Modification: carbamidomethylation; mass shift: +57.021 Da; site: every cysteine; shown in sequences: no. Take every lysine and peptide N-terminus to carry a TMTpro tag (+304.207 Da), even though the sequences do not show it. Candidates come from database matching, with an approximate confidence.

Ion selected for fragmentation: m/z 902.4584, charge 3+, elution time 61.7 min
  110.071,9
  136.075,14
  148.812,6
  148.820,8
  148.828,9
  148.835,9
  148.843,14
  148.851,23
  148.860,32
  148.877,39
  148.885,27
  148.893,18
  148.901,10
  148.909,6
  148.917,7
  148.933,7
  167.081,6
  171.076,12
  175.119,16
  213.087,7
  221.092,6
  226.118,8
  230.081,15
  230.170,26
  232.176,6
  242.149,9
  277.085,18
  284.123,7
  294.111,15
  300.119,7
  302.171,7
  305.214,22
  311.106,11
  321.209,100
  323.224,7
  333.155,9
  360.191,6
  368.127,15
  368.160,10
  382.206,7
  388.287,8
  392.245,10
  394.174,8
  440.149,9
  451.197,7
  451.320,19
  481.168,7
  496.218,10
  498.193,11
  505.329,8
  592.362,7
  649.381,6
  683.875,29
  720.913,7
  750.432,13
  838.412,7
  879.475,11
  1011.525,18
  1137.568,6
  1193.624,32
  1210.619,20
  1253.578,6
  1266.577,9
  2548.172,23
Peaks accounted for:
- 451.320: y1+
- 1011.525: y7+
- 392.245: b1+
- 505.329: b2+
- 592.362: b3+
- 649.381: b4+
- 750.432: b5+
- 879.475: b6+
- 305.214: tag ion
Best match: SISGTEQDGTAETLPSSSSDK
Estimated confidence: probable
PTMs: only the fixed ones
Calculated mass: 2704.3536 Da
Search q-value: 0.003
Species: Mus musculus
Neutral mass: 2704.353 Da

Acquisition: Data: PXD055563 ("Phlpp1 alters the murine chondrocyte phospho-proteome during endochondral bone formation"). This one is from Mus musculus. Experimental condition: material: chondrocytes; extract: total protein (unenriched); fraction: 04. Peptides were generated by digestion with trypsin. Note that the instrument was Orbitrap Fusion Lumos.